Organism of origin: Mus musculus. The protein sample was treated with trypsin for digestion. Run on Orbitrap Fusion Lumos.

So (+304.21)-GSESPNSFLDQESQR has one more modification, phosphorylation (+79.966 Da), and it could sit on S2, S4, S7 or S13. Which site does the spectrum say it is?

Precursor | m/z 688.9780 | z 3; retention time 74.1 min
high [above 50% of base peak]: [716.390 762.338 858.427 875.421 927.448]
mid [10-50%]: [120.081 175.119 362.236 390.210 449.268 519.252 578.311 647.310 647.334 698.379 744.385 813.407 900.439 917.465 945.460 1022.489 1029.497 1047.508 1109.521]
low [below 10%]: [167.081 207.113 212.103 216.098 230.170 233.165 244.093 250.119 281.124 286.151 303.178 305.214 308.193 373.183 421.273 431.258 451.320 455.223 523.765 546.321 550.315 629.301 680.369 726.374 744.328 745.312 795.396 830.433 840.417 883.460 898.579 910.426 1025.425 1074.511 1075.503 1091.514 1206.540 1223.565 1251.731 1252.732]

A fit to b2 at 449.268 and b3 at 578.311 is obtained with S4 and not with S2. S4, not S7, is consistent with y9 at 1109.521 and y10 at 1223.565. Compatible with y5 at 647.310, y6 at 762.338 and y7 at 875.421: S4. Not compatible: S13. Modification site S4, peptide (+304.21)-GSES(+79.97)PNSFLDQESQR.

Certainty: near certain, 99%
What each peak is: 175.12: y1, 303.18: y2, 390.21: y3, 519.25: y4, 647.31: y5, 762.34: y6, 875.42: y7, 1022.49: y8, 1109.52: y9, 1223.57: y10, 362.24: b1, 449.27: b2, 578.31: b3, 745.31: b4, 286.15: y2-NH3, 373.18: y3-NH3, 629.30: y5-H2O, 744.33: y6-H2O, 1091.51: y9-H2O, 1206.54: y10-NH3, 431.26: b2-H2O, 647.33: b4-H3PO4, 744.39: b5-H3PO4, 858.43: b6-H3PO4, 945.46: b7-H3PO4, 1025.43: b7-H2O, 421.27: a2, 550.32: a3, 212.10: internal PN, 216.10: internal SQ, 244.09: internal DQ, 120.08: imm F, 305.21: intact tag